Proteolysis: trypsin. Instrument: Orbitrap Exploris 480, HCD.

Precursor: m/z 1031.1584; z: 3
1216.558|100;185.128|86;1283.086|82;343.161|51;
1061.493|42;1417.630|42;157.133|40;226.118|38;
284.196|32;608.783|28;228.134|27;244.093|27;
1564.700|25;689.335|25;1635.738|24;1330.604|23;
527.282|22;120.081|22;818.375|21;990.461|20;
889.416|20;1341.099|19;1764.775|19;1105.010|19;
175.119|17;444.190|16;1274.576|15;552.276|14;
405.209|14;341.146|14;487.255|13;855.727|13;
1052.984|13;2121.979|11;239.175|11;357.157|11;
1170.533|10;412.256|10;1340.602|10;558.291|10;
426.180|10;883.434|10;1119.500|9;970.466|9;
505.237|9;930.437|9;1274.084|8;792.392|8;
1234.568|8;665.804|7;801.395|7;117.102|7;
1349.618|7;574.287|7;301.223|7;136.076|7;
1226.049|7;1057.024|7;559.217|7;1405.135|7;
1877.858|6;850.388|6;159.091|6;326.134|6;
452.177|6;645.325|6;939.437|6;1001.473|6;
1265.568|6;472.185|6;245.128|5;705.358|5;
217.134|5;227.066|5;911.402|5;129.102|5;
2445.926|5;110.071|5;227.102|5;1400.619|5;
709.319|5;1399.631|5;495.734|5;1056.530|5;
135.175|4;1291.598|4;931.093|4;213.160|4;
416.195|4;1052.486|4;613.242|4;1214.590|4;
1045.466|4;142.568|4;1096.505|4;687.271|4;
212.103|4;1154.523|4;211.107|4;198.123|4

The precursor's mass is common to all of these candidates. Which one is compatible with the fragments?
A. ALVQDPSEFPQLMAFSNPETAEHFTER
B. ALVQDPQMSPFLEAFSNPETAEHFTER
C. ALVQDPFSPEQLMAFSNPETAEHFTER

(B)
Matched b and y ions per candidate: 25 for A, 34 for B and 24 for C.

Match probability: 0.99
Matched peaks:
  1216.558 y10
  185.128 b2
  1283.086 y22 2+
  343.161 internal VQD
  1061.493 y18 2+
  1417.630 y12
  157.133 a2
  226.118 internal PQ
  284.196 b3
  608.783 y10 2+
  228.134 internal VQ
  244.093 internal QD
  1564.700 y13
  689.335 y5
  1635.738 y14
  1330.604 y11
  527.282 b5
  120.081 immonium F
  818.375 y6
  990.461 y8
  889.416 y7
  1341.099 y23 2+ iso1
  1764.775 y15
  1105.010 y19 2+
  175.119 y1
  444.190 internal PQMS
  1274.576 y22-NH3 2+
  552.276 y4
  405.209 y3
  341.146 internal QDP
  487.255 internal PFLE
  1052.984 y18-NH3 2+
  2121.979 y18
  357.157 internal PQM
  1170.533 y20 2+
  412.256 b4
  1340.602 y23 2+
  558.291 internal PFLEA
  883.434 b8
  1119.500 y9
  970.466 b9
  930.437 y16-H2O 2+
  1274.084 y22-H2O 2+
  1234.568 y21 2+
  665.804 y11 2+
  1226.049 y21-NH3 2+
  1877.858 y16
  939.437 y16 2+
  472.185 internal DPQM
  245.128 internal PF
  705.358 internal PFLEAF
  217.134 internal PF-CO
  110.071 immonium H
  227.102 internal PE
  709.319 y12 2+
  1399.631 y12-H2O
  495.734 y8 2+
  213.160 internal LV
  1052.486 y18-H2O 2+
  1214.590 b11
  1096.505 y19-NH3 2+
  212.103 internal NP
  198.123 internal PQ-CO